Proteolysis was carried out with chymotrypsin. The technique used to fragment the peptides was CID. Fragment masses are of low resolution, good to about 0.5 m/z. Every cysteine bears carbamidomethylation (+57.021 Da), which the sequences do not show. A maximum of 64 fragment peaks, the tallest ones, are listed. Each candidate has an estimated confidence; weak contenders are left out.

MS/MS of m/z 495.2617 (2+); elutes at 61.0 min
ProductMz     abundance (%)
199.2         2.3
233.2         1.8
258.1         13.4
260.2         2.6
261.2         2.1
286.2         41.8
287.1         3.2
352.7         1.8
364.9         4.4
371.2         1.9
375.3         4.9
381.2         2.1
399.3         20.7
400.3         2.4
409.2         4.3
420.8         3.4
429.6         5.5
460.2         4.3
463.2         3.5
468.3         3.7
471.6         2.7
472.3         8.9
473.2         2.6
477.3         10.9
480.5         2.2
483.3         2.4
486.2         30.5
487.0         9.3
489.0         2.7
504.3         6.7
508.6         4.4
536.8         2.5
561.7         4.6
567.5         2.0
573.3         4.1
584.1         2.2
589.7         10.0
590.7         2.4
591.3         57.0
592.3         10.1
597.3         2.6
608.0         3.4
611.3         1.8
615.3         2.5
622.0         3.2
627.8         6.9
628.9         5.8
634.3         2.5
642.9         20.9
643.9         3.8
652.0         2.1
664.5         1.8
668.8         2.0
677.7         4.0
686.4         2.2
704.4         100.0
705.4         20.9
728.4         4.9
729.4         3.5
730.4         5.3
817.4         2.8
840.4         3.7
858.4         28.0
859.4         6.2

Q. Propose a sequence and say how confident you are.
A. DGILSEDKL
ID confidence: 0.99

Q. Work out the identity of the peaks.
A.
a3 258.1
y2 260.2
b3 286.2
y3 375.3
b4-H2O 381.2
b4 399.3
b4 13C 400.3
b5-H2O 468.3
y4 504.3
y5-H2O 573.3
y5 591.3
y5 13C 592.3
b6-H2O 597.3
b6 615.3
y6-H2O 686.4
y6 704.4
y6 13C 705.4
b7 730.4
y7 817.4
b8-H2O 840.4
b8 858.4
b8 13C 859.4

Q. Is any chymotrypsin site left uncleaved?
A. The enzyme failed to cut after L4, giving a count of 1.

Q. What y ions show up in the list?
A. y2, y3, y4, y5, y6 and y7.